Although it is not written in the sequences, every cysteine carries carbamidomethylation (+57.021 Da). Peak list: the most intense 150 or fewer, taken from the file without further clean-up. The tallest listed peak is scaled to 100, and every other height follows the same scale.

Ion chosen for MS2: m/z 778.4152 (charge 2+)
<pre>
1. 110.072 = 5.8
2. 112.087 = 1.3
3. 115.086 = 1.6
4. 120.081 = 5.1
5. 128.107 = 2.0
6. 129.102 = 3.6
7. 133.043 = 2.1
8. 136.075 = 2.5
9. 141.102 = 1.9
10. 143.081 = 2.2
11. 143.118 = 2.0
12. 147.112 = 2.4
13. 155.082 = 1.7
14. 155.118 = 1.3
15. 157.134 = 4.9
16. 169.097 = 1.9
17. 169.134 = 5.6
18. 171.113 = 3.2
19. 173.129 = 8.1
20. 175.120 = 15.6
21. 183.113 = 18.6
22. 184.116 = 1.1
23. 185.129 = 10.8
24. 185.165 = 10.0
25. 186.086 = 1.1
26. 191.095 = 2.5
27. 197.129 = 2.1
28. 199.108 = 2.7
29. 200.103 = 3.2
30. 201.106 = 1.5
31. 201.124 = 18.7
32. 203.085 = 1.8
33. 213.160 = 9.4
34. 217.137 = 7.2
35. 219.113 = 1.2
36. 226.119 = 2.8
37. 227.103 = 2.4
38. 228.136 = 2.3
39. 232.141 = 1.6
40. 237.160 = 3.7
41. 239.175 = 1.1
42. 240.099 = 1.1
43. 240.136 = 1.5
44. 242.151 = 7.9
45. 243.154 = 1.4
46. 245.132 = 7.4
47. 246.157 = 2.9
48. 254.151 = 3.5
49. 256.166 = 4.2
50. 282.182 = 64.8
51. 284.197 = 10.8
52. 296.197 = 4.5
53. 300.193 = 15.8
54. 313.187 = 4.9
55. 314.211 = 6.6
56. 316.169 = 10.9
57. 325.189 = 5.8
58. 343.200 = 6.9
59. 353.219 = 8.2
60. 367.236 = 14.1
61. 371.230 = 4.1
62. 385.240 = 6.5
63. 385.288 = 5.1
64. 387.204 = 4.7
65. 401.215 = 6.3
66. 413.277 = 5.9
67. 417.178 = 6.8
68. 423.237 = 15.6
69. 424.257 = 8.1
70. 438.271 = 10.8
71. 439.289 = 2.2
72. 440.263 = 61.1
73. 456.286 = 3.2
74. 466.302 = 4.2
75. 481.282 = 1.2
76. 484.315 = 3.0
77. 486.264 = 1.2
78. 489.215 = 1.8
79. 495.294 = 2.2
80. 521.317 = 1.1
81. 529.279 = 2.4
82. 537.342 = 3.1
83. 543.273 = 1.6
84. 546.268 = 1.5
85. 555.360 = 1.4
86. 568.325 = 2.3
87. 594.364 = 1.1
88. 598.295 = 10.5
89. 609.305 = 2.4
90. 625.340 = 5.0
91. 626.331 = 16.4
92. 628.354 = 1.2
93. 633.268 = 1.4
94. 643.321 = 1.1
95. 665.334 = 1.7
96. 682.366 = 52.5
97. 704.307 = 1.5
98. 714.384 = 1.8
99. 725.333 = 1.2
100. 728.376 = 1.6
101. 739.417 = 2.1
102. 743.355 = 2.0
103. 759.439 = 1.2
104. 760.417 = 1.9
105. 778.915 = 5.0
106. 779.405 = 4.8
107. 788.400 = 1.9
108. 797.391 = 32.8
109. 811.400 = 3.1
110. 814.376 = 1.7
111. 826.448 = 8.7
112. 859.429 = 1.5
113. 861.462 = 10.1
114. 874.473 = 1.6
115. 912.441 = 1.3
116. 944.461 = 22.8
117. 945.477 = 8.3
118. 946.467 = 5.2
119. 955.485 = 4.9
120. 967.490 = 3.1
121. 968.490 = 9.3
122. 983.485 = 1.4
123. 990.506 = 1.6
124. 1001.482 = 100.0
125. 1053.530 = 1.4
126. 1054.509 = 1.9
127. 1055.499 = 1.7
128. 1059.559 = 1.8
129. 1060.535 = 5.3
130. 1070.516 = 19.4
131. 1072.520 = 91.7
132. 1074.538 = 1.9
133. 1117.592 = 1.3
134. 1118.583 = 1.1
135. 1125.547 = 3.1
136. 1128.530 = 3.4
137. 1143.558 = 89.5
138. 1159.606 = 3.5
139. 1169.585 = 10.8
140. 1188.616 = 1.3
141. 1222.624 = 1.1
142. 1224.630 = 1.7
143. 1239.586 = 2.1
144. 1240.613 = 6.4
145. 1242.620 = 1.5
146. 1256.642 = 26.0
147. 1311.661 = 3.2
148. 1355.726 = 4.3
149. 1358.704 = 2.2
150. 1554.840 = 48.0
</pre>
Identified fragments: 175.120 y1, 246.157 y2, 440.263 y4, 568.325 y5, 625.340 y6, 682.366 y7, 797.391 y8, 944.461 y9, 1001.482 y10, 1072.520 y11, 1143.558 y12, 1256.642 y13, 201.124 b2, 300.193 b3, 413.277 b4, 484.315 b5, 759.439 b8, 874.473 b9, 423.237 y4-NH3, 665.334 y7-NH3, 1054.509 y11-H2O, 1055.499 y11-NH3, 1125.547 y12-H2O, 183.113 b2-H2O, 282.182 b3-H2O, 466.302 b5-H2O, 537.342 b6-H2O, 594.364 b7-H2O, 173.129 a2, 115.086 internal-AA-CO, 141.102 internal-PA-CO, 143.081 internal-AA, 157.134 internal-IA-CO, 169.097 internal-PA, 185.129 internal-IA, 185.165 internal-VI-CO, 186.086 internal-GQ, 200.103 internal-AAG, 213.160 internal-VI, 226.119 internal-QP, 256.166 internal-IAA, 284.197 internal-VIA, 296.197 internal-TVI-H2O, 313.187 internal-IAAG, 314.211 internal-TVI, 112.087 imm(R-NH3), 120.081 imm(F), 184.116 b2-H2O isotope
Possible peptides:
1. VTVIAAGFDGGQPPAR - 99%
Modifications: none
Precursor mass error: +0.3 ppm
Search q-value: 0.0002
Protein match: Cell division protein FtsZ (ftsZ, A0ABY3Z883)
Order not shown by the fragments: V1-T2

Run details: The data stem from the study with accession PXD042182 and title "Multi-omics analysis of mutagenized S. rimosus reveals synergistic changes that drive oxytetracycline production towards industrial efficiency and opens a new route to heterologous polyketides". Organism of origin: Streptomyces rimosus subsp. rimosus. The sample: material: cells. Proteins were digested with trypsin. MS instrument: Q Exactive HF. Peaks come from MaxQuant's processed lists, in which most multiply charged fragments are given as 1+.